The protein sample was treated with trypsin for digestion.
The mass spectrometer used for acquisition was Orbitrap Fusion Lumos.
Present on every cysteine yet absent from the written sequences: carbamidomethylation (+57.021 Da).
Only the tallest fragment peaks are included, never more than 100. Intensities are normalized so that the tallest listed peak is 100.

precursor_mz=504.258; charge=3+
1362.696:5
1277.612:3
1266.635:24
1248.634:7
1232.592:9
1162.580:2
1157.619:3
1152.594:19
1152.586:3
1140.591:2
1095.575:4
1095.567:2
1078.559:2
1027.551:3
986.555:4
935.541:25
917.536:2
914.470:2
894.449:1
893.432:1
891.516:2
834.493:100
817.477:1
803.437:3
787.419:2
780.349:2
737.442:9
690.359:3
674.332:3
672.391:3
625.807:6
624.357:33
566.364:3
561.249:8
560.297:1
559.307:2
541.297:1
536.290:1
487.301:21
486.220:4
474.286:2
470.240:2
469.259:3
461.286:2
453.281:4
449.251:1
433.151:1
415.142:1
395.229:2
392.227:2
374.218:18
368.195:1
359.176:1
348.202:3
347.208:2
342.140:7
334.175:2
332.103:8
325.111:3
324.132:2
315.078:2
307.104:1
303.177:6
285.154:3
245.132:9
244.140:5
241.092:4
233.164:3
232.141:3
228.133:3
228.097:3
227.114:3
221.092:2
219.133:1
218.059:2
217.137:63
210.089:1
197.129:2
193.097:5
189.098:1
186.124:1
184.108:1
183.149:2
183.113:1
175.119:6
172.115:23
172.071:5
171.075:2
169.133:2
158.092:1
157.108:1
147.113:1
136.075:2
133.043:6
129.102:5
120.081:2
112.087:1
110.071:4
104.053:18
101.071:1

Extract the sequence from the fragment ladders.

Neutral precursor mass: 1509.752 Da, from m/z 504.258 at charge 3+.

y series, read from the C-terminus, beginning at water plus a proton (19.018):
y1 175.119: +156.101 = R
y2 232.141: +57.022 = G
y3 303.177: +71.036 = A
y4 374.218: +71.041 = A
y5 487.301: +113.083 = L/I
y6 624.357: +137.056 = H
y7 737.442: +113.085 = L/I
y8 834.493: +97.051 = P
y9 935.541: +101.048 = T
y10 1095.575: +160.034 = C(+57.02)
y11 1152.594: +57.019 = G
y12 1266.635: +114.041 = N
Interval from the last y ion to the full peptide (MH+): 244.12 = a gap (could be F + P, or L/I + M, in either order)

Here is the b series, read from the N-terminus and starting from a proton (1.007):
b2 245.132: +244.125 = a gap (could be F + P, or L/I + M, in either order)
b3 359.176: +114.044 = N

These steps get as far as [244.125]NGCTPLHLAAGR, leaving the gaps open. Leu and Ile weigh the same, so both are written L.

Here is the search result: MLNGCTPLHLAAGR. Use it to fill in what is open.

- ML: calculated 244.125, observed 244.125
Total: 1509.754 Da calculated, 1509.752 Da from the precursor.

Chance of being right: 0.99
Matched peaks: 834.493 [y8], 217.137 [a2], 624.357 [y6], 935.541 [y9], 1266.635 [y12], 487.301 [y5], 1152.594 [y11], 104.053 [imm. M], 374.218 [y4], 245.132 [b2], 737.442 [y7], 332.103 [int(NGC)], 1248.634 [y12-H2O], 175.119 [y1], 133.043 [imm. C(cam)], 303.177 [y3], 172.071 [int(NG)], 1362.696 [y13-NH3], 110.071 [imm. H], 1095.575 [y10], 285.154 [int(LNG)], 228.133 [int(LN)], 232.141 [y2], 348.202 [int(PLH)], 690.359 [y13^2], 218.059 [int(GC)], 917.536 [y9-H2O], 461.286 [int(PLHL)], 157.108 [y1-H2O], 359.176 [b3], 433.151 [int(NGCT)], 449.251 [int(TPLH)], 112.087 [imm. R-NH3], 158.092 [y1-NH3]